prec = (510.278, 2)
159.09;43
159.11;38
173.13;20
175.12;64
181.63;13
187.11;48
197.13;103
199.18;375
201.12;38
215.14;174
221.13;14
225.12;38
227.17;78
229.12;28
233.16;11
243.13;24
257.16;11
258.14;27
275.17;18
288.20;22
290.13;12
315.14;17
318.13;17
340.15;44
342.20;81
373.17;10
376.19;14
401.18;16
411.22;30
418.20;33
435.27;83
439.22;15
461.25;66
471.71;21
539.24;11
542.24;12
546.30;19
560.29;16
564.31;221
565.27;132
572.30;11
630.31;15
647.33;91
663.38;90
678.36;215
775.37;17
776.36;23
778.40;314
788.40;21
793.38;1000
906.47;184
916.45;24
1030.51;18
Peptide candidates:
* IIDLFNER, 99%
Chemical formula: C46H74N12O14
Calculated mass: 1018.5447 Da
Bonds covered: 6 of 7
Protein: Protein MON2 (MON2, P48563)
Protein positions: 1443-1450
Taxon: Saccharomyces cerevisiae
Neutral mass: 1018.541 Da
Explained peaks: 175.12 = y1; 418.20 = y3; 565.27 = y4; 678.36 = y5; 793.38 = y6; 906.47 = y7; 227.17 = b2; 342.20 = b3; 401.18 = y3-NH3; 775.37 = y6-H2O; 776.36 = y6-NH3; 199.18 = a2; 201.12 = int. ID-CO; 229.12 = int. ID; 376.19 = int. DLF

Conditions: The biological source of the sample is Saccharomyces cerevisiae. The sample: strain: BY4741; material: isolated vacuoles; genotype: vps35 deletion; time: stationary phase. For digestion, trypsin was used. MS instrument: Orbitrap Eclipse | fragmentation: HCD.